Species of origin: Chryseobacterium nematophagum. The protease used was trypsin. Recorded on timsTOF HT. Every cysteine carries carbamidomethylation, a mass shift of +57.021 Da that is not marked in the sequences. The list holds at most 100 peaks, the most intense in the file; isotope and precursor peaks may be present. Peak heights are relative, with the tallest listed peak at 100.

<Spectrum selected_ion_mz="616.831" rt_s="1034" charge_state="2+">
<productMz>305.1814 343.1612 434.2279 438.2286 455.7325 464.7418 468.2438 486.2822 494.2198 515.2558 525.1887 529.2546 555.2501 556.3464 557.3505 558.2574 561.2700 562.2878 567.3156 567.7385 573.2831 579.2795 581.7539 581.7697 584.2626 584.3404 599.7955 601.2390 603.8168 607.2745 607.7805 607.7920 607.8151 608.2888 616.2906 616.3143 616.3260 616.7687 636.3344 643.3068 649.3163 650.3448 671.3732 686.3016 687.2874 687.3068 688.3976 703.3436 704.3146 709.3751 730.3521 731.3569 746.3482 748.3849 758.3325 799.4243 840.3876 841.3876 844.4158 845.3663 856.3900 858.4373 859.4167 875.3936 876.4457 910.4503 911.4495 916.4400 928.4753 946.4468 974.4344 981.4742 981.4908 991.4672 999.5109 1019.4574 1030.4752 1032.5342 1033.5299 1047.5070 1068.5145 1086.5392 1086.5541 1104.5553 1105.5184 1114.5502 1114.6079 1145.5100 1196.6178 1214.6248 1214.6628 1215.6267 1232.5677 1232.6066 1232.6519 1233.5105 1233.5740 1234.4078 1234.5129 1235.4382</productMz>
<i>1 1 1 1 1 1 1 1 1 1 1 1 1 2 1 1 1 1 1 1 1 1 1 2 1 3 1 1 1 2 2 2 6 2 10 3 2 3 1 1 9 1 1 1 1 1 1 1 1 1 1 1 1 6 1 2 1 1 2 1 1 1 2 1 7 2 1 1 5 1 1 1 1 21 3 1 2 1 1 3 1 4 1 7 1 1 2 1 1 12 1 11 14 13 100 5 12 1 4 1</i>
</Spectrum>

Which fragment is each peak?
305.1814 = y3 +ASK | 434.2279 = y4 +E | 562.2878 = y5 +Q | 649.3163 = y6 +S | 748.3849 = y7 +V | 876.4457 = y8 +Q | 991.4672 = y9 +D | 1104.5553 = y10 +I | 584.3404 = b5 | 671.3732 = b6 +S | 799.4243 = b7 +Q | 928.4753 = b8 +E | 464.7418 = b8²⁺ | 999.5109 = b9 +A | 1086.5392 = b10 +S | 858.4373 = y8-H2O | 859.4167 = y8-NH3 | 974.4344 = y9-NH3 | 468.2438 = b4-NH3 | 567.3156 = b5-NH3 | 455.7325 = b8-H2O²⁺ | 556.3464 = a5 | 1232.6519 = p | 343.1612 = DQV internal | 557.3505 = a5 M+1

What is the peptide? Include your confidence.
KIDQVSQEASK
Probability: 0.99

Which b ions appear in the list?
b5, b6, b7, b8, b9 and b10.

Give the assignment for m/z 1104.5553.
For m/z 1104.5553, the assignment is y10: the last 10 residues (IDQVSQEASK), charge 1+.

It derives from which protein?
Insulinase family protein (D1631_04710, A0A3M7TGE8), residues 138 to 148 (other genes whose proteins hold it: 1).

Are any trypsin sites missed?
Cleavage did not occur after K1; the total is 1.